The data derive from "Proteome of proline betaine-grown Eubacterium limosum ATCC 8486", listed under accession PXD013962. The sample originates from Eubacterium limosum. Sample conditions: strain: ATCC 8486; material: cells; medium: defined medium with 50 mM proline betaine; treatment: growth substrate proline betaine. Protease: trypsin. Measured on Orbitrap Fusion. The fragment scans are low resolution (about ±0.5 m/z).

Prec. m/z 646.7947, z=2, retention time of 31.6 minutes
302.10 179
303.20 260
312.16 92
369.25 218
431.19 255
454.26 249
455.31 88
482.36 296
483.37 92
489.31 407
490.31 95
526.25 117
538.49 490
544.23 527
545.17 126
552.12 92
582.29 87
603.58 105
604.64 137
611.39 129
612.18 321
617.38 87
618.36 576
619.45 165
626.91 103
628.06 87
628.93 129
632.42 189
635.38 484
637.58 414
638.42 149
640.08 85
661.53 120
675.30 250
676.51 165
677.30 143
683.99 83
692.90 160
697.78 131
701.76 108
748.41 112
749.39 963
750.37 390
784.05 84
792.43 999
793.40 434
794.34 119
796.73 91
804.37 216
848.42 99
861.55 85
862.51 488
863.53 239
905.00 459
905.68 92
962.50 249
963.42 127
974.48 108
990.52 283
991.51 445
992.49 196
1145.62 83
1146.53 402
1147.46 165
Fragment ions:
| m/z | ion |
|---|---|
| 303.20 | y3 |
| 489.31 | y4 |
| 618.36 | y5 |
| 749.39 | y6 |
| 862.51 | y7 |
| 991.51 | y8 |
| 302.10 | b3 |
| 431.19 | b4 |
| 544.23 | b5 |
| 675.30 | b6 |
| 804.37 | b7 |
| 990.52 | b8 |
| 1146.53 | b10 |
| 974.48 | y8-NH3 |
| 526.25 | b5-H2O |
| 637.58 | precursor-H2O²⁺ |
| 490.31 | y4 13C |
| 545.17 | b5 13C |
| 619.45 | y5 13C |
| 750.37 | y6 13C |
| 863.53 | y7 13C |
| 992.49 | y8 13C |
| 1147.46 | b10 13C |
Peptide candidates:
- DGEELMQ(+0.98)WGVK 99%
Mods: deamidation on Q7
Chemical formula: C56H85N13O20S
Theoretical neutral mass: 1291.5755 Da
Mass error: -0.5 ppm
Matched intensity: 49%
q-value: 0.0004
Protein: Carbon monoxide dehydrogenase (acsE, A0A0U3EME7)
Species: Eubacterium limosum
Precursor neutral mass: 1291.575 Da
Stretches of unproven order: D1-E3, G9-V10